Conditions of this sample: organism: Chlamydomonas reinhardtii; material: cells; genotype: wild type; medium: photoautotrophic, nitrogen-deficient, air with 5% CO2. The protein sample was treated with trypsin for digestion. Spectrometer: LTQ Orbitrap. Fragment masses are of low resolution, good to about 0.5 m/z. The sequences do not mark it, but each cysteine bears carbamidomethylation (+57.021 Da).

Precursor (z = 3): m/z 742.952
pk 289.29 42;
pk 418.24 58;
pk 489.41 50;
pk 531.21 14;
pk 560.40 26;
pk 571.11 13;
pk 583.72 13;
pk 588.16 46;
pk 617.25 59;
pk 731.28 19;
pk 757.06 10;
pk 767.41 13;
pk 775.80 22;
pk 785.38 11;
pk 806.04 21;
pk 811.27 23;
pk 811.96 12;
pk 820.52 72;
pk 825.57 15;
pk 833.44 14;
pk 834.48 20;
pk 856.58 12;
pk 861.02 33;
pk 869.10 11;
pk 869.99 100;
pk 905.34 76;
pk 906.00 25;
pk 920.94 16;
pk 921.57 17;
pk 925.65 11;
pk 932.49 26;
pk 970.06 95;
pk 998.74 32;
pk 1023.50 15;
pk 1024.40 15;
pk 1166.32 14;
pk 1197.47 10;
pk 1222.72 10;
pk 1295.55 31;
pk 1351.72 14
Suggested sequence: TANGDEPS(ph)GDAAEGEEGAAEGGR
Conf.: 95%
PTMs: phosphorylation on S8; Calculated monoisotopic mass: 2225.8346 Da; Intensity explained: 80%; Cleavages seen: 10 of 22; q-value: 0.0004; Precursor neutral mass: 2225.834 Da; Order taken from the database: T1-E6, P7-D10, G14-E16, G22-R23
Identified fragments:
289.29: y3
418.24: y4
489.41: y5
531.21: y11^2
560.40: y6
583.72: b12^2
588.16: b6
617.25: y7
757.06: b16-98^2
785.38: b17-98^2
806.04: b16^2
820.52: y17^2
825.57: b17-18^2
834.48: b17^2
856.58: b19-98^2
861.02: b18-18^2
869.99: b18^2
905.34: b19^2
920.94: b20-98^2
932.49: y10
970.06: b20^2
998.74: b21^2
1024.40: b10
1197.47: b13-98
1295.55: b13